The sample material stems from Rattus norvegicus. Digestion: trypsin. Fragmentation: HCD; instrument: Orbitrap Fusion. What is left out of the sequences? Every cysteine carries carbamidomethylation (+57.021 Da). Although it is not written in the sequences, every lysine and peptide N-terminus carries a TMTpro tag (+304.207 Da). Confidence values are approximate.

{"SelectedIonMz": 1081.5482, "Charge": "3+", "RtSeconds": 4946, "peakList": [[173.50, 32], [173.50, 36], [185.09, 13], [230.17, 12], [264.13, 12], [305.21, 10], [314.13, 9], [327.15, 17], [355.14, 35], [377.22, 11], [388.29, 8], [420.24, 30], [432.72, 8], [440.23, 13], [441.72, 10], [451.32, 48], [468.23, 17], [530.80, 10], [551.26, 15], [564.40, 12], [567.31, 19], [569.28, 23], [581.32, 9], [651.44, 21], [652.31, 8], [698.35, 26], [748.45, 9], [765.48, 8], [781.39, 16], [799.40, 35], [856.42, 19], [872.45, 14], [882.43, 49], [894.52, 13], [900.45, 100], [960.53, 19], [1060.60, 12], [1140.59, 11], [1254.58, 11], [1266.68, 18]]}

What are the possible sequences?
{"DFMTTPPCITTETISTTM(ox)ENSLK": "90%"}

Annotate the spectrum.
mz,ion
305.21,tag ion
355.14,int. PPC
420.24,b1
451.32,y1
468.23,int. PPCI
564.40,y2
567.31,b2
569.28,int. PPCIT
651.44,y3
698.35,b3
748.45,y4-NH3
765.48,y4
781.39,b4-H2O
799.40,b4
872.45,a5
882.43,b5-H2O
894.52,y5
900.45,b5
1254.58,b8
1266.68,y9-CH4SO

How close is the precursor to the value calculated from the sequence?
m/z calculated: 1081.5424. Resulting error: +5.4 ppm.

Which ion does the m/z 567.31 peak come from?
The peak at m/z 567.31 is b2: the first 2 residues (DF), charge 1+.

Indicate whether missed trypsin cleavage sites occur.
Missed sites: 0.